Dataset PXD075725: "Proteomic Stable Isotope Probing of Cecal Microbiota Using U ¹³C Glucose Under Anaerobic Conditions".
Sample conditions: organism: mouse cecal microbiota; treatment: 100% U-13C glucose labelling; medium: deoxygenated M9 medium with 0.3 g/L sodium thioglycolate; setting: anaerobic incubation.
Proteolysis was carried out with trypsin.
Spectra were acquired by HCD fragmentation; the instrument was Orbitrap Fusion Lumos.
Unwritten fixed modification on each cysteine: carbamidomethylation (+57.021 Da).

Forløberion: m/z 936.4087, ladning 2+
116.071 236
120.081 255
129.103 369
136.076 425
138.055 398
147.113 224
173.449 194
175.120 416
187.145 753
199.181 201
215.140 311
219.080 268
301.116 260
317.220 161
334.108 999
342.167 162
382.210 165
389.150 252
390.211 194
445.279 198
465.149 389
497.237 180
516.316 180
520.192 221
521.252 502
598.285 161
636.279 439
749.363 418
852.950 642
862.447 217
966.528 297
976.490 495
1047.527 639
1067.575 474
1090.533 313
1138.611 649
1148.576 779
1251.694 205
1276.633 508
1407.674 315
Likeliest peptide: AM[+15.9949]DMMQTANLLDMNTR 99%
PTMs: oxidation on M2; Chemical formula: C73H126N22O27S4; Monoisotopic mass: 1870.8046 Da; Mass error: -0.9 ppm; Matched intensity: 45%; Cleavages seen: 13 of 15; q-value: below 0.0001; Measured neutral mass: 1870.803 Da; Order not fixed by the main ion series: A1-M2, N14-T15
Labelled peaks: 175.12 y1; 219.08 b2; 334.11 b3; 390.21 y3; 465.15 b4; 521.25 y4; 636.28 y5; 749.36 y6; 862.45 y7; 976.49 y8; 1047.53 y9; 1148.58 y10; 1276.63 y11; 1407.67 y12